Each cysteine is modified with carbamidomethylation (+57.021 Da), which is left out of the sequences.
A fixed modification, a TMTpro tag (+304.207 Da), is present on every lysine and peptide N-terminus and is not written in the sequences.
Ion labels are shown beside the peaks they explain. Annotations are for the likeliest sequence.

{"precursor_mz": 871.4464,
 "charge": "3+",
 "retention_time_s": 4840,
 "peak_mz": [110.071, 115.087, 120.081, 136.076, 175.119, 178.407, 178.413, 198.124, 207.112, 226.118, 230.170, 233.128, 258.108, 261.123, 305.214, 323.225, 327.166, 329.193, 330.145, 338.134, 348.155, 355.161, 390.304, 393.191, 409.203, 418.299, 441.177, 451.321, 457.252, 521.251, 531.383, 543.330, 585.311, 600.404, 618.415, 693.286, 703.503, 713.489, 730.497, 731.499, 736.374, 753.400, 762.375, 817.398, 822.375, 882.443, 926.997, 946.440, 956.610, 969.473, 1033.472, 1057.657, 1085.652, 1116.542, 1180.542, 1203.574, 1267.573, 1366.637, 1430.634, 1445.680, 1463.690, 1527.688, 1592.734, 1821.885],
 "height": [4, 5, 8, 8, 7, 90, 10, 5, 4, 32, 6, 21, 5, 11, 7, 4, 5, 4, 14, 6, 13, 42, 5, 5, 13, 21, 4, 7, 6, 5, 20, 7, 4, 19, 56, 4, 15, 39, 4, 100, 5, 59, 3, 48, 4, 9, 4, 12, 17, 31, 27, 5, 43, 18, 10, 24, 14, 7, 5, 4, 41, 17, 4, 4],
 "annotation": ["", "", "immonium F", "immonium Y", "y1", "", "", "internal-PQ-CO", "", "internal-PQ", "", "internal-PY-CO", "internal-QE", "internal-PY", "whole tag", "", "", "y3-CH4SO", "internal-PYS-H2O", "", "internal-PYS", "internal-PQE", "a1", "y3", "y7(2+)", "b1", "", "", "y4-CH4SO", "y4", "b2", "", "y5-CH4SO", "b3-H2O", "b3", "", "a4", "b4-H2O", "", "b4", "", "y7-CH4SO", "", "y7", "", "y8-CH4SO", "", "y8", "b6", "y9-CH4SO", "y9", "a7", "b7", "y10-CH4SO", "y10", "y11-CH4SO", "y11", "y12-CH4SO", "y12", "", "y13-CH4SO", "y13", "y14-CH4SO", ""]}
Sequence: LLSLPQEPYSFSEPAQQAM(ox)R (prob. 99%)
Modifications: oxidation on M19
Theoretical neutral mass: 2611.3277 Da
Precursor mass error: -3.9 ppm
Backbone bonds with an ion: 15 of 19
From protein: Lysosomal alpha-glucosidase (GAA, P10253)
Protein positions: 677-696
Protein's organism: Homo sapiens
Measured neutral mass: 2611.317 Da
Residues the ladder does not order: P5-Q6, P14-Q16, A18-M19

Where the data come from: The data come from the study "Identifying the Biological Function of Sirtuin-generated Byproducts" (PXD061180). The sample is from Homo sapiens. Experimental condition: strain: HCT116; material: cell lysate; extract: soluble fraction after 48-58 °C heat gradient; multiplexed treatments: water control, O-acetyl-ADP-ribose, ADP-ribose, nicotinamide, NAD, AMP (1 mM each). The digesting enzyme was trypsin. Instrument: Orbitrap Fusion Lumos, HCD.